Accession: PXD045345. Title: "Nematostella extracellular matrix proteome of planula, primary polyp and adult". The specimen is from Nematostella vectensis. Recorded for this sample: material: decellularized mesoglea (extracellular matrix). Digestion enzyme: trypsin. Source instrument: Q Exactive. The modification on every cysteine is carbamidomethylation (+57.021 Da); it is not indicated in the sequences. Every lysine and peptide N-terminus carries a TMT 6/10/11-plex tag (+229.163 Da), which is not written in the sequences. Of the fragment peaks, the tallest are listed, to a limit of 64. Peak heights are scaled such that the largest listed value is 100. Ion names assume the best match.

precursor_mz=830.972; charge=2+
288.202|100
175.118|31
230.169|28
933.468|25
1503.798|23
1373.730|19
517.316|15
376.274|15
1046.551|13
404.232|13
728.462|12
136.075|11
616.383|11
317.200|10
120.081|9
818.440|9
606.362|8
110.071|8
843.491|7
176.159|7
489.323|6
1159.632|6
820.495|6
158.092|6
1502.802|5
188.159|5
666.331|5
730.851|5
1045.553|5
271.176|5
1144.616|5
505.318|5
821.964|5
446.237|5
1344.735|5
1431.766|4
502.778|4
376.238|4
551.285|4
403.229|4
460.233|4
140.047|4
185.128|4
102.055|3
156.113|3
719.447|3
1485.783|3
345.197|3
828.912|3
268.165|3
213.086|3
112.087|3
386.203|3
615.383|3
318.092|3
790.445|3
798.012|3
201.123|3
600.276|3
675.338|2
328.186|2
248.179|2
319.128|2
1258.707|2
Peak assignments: y1 +R (175.12), y2 +L (288.20), y3 +D (403.23), y5 +IV (615.38), y6 +I (728.46), y7 +D (843.49), y9 +SD (1045.55), y10 +V (1144.62), y12 +SI (1344.74), b1 +S (317.20), b2 +S (404.23), b3 +I (517.32), b4 +V (616.38), b6 +SD (818.44), b7 +D (933.47), b8 +I (1046.55), b9 +I (1159.63), b10 +V (1258.71), b11 +D (1373.73), y1-NH3 (158.09), y2-NH3 (271.18), y3-NH3 (386.20), a2 (376.24), a3 (489.32), a6 (790.45), parent-H2O^2 (821.96), int. SI (201.12), int. SDD (318.09), int. IVD (328.19), imm(R-NH3) (112.09), whole tag (230.17)
Best match: SSIVSDDIIVDLR (99%)
Molecular formula: C69[13C]4H126N17[15N]O25
Calculated monoisotopic mass: 1659.9246 Da
Share of listed intensity explained: 67%
Backbone bonds with an ion: 11 of 12
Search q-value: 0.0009
Source protein: Death domain-containing protein (NEMVEDRAFT_v1g240123, A7RRA8)
Position in protein: 137-149